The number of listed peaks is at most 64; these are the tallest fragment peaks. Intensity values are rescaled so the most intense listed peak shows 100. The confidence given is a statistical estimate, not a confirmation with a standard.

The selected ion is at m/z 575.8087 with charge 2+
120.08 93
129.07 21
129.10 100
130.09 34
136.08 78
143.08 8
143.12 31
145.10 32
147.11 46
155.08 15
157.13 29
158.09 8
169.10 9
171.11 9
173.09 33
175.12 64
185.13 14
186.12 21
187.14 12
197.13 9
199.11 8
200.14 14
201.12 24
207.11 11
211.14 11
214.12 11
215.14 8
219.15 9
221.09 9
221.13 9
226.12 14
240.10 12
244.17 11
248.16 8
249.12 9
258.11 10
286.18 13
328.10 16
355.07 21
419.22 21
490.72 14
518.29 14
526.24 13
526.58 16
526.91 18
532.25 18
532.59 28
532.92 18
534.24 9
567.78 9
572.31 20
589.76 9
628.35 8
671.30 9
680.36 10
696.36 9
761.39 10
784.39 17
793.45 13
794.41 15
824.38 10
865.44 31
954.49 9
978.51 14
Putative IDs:
* TAIAEFVSANK | 0.99
Modifications: none
Calculated mass: 1149.6030 Da
Explained intensity: 37%
Cleavages seen: 6 of 10
Source protein: Protein disulfide isomerase-like 1-3 (PDIL1-3, Q8VX13)
Organism: Arabidopsis thaliana
Precursor neutral mass: 1149.603 Da
Residues the ladder does not order: T1-A2, E5-F6, S8-N10
Matched peaks:
120.08 93 Imm-F
129.07 21 unknown
129.10 100 y1-H2O
130.09 34 y1-NH3
136.08 78 unknown
143.08 8 unknown
143.12 31 unknown
145.10 32 a2
147.11 46 y1
155.08 15 b2-H2O
157.13 29 unknown
158.09 8 unknown
169.10 9 unknown
171.11 9 unknown
173.09 33 b2
175.12 64 unknown
185.13 14 unknown
186.12 21 unknown
187.14 12 unknown
197.13 9 unknown
199.11 8 unknown
200.14 14 unknown
201.12 24 unknown
207.11 11 unknown
211.14 11 unknown
214.12 11 unknown
215.14 8 unknown
219.15 9 unknown
221.09 9 unknown
221.13 9 unknown
226.12 14 unknown
240.10 12 unknown
244.17 11 unknown
248.16 8 unknown
249.12 9 unknown
258.11 10 unknown
286.18 13 b3
328.10 16 unknown
355.07 21 unknown
419.22 21 y4
490.72 14 unknown
518.29 14 y5
526.24 13 unknown
526.58 16 unknown
526.91 18 unknown
532.25 18 unknown
532.59 28 unknown
532.92 18 unknown
534.24 9 unknown
567.78 9 unknown
572.31 20 unknown
589.76 9 unknown
628.35 8 unknown
671.30 9 unknown
680.36 10 unknown
696.36 9 unknown
761.39 10 unknown
784.39 17 unknown
793.45 13 unknown
794.41 15 y7
824.38 10 unknown
865.44 31 y8
954.49 9 unknown
978.51 14 y9

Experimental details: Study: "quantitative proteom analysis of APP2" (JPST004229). This one is from Arabidopsis thaliana. Digested with trypsin. MS/MS on Orbitrap Exploris 480, fragmentation by HCD.